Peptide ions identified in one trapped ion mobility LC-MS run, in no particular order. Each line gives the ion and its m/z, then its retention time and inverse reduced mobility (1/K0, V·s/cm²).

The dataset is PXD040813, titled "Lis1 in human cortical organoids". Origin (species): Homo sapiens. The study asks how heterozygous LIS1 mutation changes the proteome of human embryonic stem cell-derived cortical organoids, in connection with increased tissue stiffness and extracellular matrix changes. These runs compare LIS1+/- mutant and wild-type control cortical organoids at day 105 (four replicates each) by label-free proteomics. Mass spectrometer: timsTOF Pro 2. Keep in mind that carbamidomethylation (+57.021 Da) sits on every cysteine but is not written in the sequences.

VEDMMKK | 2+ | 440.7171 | 4.2 min | 0.750
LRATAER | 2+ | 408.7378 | 1.1 min | 0.751
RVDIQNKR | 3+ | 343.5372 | 1.2 min | 0.664
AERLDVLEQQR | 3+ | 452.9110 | 48.6 min | 0.746
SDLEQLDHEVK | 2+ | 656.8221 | 27.1 min | 0.957
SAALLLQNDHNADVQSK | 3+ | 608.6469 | 28.5 min | 0.851
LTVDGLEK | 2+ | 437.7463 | 27.7 min | 0.766
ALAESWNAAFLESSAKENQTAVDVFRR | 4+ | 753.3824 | 65.0 min | 0.953
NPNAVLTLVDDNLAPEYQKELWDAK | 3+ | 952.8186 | 79.0 min | 0.997
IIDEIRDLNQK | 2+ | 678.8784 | 33.6 min | 0.942
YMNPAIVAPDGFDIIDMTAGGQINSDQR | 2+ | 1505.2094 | 87.0 min | 1.354
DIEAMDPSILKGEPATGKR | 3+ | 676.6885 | 45.1 min | 0.911
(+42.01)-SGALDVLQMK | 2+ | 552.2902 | 66.3 min | 0.872
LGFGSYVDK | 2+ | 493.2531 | 37.8 min | 0.801
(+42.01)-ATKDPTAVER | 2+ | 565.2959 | 14.4 min | 0.837
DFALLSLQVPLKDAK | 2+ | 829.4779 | 71.7 min | 1.133
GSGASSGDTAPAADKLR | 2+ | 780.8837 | 12.0 min | 1.019
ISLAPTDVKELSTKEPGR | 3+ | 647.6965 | 40.6 min | 0.882
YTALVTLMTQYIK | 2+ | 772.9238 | 80.6 min | 0.989
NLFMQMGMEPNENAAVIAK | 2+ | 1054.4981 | 65.2 min | 1.159
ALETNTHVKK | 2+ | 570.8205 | 3.7 min | 0.872
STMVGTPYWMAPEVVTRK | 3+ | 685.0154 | 57.7 min | 0.921
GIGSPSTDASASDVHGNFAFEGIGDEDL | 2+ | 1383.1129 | 68.5 min | 1.281